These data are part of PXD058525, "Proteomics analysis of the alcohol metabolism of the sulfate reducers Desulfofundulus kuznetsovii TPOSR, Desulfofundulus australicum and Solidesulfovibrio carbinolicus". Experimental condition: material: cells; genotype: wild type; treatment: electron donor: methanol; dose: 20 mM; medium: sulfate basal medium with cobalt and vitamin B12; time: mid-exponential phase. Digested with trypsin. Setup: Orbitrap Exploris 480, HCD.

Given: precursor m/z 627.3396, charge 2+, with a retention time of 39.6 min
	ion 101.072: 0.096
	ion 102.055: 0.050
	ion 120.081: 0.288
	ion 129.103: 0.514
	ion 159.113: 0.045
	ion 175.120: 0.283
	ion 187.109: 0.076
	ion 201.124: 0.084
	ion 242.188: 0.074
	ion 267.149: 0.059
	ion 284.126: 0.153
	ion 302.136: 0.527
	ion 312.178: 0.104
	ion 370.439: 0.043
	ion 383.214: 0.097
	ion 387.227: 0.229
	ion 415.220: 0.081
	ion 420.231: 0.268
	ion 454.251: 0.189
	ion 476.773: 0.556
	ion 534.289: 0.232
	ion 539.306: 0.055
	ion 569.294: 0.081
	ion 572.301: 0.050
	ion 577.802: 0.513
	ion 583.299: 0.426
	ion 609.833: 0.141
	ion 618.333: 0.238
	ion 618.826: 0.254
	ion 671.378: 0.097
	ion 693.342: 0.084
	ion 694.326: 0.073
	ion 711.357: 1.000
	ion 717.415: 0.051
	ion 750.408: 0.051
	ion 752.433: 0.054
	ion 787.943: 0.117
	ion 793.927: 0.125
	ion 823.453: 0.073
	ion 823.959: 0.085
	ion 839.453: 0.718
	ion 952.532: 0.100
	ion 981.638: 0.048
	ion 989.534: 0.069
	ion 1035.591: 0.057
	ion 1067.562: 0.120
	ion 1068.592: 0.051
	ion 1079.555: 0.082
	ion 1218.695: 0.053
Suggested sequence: VSDIKQEAAHR
Certainty: near certain, 99%
PTMs: none
Calculated monoisotopic mass: 1252.6524 Da
Mass error: +9.8 ppm
Share of listed intensity explained: 77%
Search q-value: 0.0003
Protein match: Dissimilatory-type sulfite reductase subunit alpha (dsrA, A0A4P6I528)
Protein positions: 21-31
Measured neutral mass: 1252.665 Da
Fragment annotation:
| m/z | ion |
|---|---|
| 101.072 | imm. Q |
| 102.055 | imm. E |
| 159.113 | a2 |
| 175.120 | y1 |
| 187.109 | b2 |
| 242.188 | int IK |
| 284.126 | b3-18 |
| 302.136 | b3 |
| 312.178 | y2 |
| 383.214 | y3 |
| 387.227 | a4 |
| 415.220 | b4 |
| 420.231 | y7^2 |
| 454.251 | y4 |
| 476.773 | y8^2 |
| 534.289 | y9^2 |
| 569.294 | y10-17^2 |
| 577.802 | y10^2 |
| 583.299 | y5 |
| 618.333 | parent-18^2 |
| 618.826 | parent-17^2 |
| 671.378 | b6 |
| 693.342 | y6-18 |
| 694.326 | y6-17 |
| 711.357 | y6 |
| 839.453 | y7 |
| 952.532 | y8 |
| 1067.562 | y9 |
| 1079.555 | b10 |